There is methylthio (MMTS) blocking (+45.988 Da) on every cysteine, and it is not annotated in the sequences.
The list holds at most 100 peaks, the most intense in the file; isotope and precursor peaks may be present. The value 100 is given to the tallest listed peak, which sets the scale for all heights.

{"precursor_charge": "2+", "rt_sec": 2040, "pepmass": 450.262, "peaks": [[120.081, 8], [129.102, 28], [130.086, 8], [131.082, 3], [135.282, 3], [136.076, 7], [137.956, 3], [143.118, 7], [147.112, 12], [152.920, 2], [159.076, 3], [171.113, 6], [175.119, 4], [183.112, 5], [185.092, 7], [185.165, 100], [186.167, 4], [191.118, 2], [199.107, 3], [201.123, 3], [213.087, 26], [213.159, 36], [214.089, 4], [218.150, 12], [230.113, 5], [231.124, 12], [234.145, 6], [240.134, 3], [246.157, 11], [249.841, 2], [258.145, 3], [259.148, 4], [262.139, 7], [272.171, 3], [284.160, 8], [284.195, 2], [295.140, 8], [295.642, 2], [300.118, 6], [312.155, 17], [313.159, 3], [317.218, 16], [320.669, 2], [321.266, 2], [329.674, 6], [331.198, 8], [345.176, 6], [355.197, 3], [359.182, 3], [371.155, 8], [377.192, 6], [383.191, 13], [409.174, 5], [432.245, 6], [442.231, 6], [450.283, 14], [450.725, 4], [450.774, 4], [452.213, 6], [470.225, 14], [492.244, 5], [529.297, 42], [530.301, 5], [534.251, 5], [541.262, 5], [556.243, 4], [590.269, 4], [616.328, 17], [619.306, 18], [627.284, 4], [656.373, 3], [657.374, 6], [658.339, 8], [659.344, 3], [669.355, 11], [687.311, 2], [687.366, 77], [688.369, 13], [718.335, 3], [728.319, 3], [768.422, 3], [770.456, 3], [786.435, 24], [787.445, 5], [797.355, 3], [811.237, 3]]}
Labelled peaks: y1-H2O = 129.102; y1-NH3 = 130.086; internal AS-CO = 131.082; internal VA-CO = 143.118; y1 = 147.112; internal AS = 159.076; internal VA = 171.113; internal SP = 185.092; a2 = 185.165; a2 13C = 186.167; y2-NH3 = 201.123; internal PD = 213.087; b2 = 213.159; internal PD 13C = 214.089; y2 = 218.150; internal VAS-H2O = 240.134; internal VAS = 258.145; b3 = 284.195; internal SPD = 300.118; internal PDV = 312.155; internal PDV 13C = 313.159; y3 = 317.218; internal VASP = 355.197; internal ASPD = 371.155; internal PDVA = 383.191; y4 = 432.245; y5 = 529.297; y5 13C = 530.301; y6 = 616.328; y7-H2O = 669.355; y7 = 687.366; y7 13C = 688.369; y8-H2O = 768.422; y8 = 786.435; y8 13C = 787.445
Best hit: IVASPDVAK, probability 99%
Formula: C40H70N10O13 | Monoisotopic mass: 898.5124 Da | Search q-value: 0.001 | Protein match: Clp R domain-containing protein (AXG93_2528s1600, A0A176WPN8) | Protein positions: 120-128 | Specificity: one end was not made by the enzyme

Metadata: Sample origin: Marchantia polymorpha. The protease here was trypsin. The measurements used Orbitrap Exploris 480 as the mass spectrometer and HCD for fragmentation.